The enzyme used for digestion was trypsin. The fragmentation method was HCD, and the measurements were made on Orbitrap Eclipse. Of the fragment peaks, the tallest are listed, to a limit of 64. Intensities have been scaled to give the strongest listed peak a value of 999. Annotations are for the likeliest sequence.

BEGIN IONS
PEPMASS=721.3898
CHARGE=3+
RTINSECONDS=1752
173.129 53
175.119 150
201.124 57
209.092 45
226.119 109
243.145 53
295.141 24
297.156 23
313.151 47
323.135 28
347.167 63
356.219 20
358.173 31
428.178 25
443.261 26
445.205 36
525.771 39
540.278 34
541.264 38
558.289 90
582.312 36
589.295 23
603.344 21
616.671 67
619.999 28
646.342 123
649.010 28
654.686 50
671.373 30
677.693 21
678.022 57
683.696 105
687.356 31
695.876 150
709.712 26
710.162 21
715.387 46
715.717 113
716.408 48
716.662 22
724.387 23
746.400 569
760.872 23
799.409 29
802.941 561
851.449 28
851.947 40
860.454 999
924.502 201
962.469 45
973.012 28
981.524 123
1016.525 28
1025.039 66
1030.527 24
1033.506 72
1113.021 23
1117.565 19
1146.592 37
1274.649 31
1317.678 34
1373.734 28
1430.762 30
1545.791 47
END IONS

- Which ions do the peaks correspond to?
  175.119 = y1; 347.167 = y3; 589.295 = y5; 525.771 = y9^2; 582.312 = y10^2; 646.342 = y11^2; 695.876 = y12^2; 746.400 = y13^2; 802.941 = y14^2; 860.454 = y15^2; 924.502 = y16^2; 616.671 = y16^3; 981.524 = y17^2; 654.686 = y17^3; 1025.039 = y18^2; 683.696 = y18^3; 201.124 = b2; 443.261 = b4; 558.289 = b5; 671.373 = b6; 799.409 = y7-NH3; 962.469 = y8-NH3; 1033.506 = y9-NH3; 1146.592 = y10-NH3; 1274.649 = y11-NH3; 687.356 = y12-NH3^2; 851.449 = y15-H2O^2; 851.947 = y15-NH3^2; 973.012 = y17-NH3^2; 1016.525 = y18-NH3^2; 297.156 = b3-H2O; 540.278 = b5-H2O; 541.264 = b5-NH3; 173.129 = a2; 715.387 = precursor-H2O^3; 715.717 = precursor-NH3^3; 243.145 = internal NK; 358.173 = internal NKD; 445.205 = internal SNKD

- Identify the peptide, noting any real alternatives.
  - LSNKDITVQIAYARIEGDR, secure